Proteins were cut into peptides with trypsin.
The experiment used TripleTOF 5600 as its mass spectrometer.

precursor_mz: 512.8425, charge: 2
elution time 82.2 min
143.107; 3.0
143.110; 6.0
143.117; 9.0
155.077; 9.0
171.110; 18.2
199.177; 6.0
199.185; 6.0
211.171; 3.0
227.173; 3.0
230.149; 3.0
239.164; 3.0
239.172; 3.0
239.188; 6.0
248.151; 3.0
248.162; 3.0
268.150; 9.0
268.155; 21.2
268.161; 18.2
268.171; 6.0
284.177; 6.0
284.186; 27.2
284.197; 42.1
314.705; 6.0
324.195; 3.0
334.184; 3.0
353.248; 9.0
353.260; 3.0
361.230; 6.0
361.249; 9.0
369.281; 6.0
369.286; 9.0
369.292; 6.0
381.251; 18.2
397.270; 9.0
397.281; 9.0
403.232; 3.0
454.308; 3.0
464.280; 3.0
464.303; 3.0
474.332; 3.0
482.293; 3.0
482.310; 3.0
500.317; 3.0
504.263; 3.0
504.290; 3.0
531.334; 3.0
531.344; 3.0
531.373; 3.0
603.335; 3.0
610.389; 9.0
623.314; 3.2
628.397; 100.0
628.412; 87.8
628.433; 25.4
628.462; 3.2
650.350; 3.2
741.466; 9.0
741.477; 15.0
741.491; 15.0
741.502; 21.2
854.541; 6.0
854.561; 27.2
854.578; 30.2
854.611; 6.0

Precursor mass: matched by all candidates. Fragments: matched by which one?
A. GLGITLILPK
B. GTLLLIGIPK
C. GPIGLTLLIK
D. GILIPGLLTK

GILIPGLLTK (D). Tally of matched b and y ions: 2 for A, 0 for B, 1 for C and 11 for D.

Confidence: confident, 99%
Matched peaks:
y2: 248.162
y3: 361.249
y4: 474.332
y5: 531.344
y6: 628.397
y6^2: 314.705
y7: 741.491
y8: 854.578
b2: 171.110
b3: 284.197
b4: 397.281
y2-H2O: 230.149
y6-H2O: 610.389
a2: 143.117
a4: 369.286
internal LIPG: 381.251